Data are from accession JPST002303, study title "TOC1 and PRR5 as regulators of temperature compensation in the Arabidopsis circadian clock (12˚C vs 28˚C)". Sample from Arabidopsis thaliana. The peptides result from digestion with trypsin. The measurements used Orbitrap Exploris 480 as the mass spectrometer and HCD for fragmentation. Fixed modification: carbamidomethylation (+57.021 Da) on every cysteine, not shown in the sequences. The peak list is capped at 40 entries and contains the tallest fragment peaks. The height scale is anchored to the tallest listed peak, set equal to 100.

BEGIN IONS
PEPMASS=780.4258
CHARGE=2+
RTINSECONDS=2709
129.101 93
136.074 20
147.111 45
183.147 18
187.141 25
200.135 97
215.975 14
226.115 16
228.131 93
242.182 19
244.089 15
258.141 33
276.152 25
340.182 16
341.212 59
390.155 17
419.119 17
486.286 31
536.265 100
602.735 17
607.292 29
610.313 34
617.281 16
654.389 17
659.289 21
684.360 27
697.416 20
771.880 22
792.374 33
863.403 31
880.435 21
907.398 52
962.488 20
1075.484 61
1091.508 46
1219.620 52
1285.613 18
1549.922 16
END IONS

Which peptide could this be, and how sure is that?
NLIKEVAGQAPYEK, secure, 99%

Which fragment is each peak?
536.27 (y4), 200.14 (a2), 228.13 (b2), 129.10 (y1-H2O), 341.21 (b3), 1219.62 (y11), 147.11 (y1), 610.31 (y11²⁺), 258.14 (y2-H2O), 792.37 (y7), 276.15 (y2), 697.42 (b6), 962.49 (y9), 136.07 (immonium Y), 242.18 (internal IK)

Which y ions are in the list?
y1, y2, y4, y7, y9 and y11.

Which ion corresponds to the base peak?
Assignment for m/z 536.265: y4, i.e. the last 4 residues (PYEK), charge 1+.

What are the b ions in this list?
b2, b3 and b6.

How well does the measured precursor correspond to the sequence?
Error +1.0 ppm vs. calculated m/z 780.4250.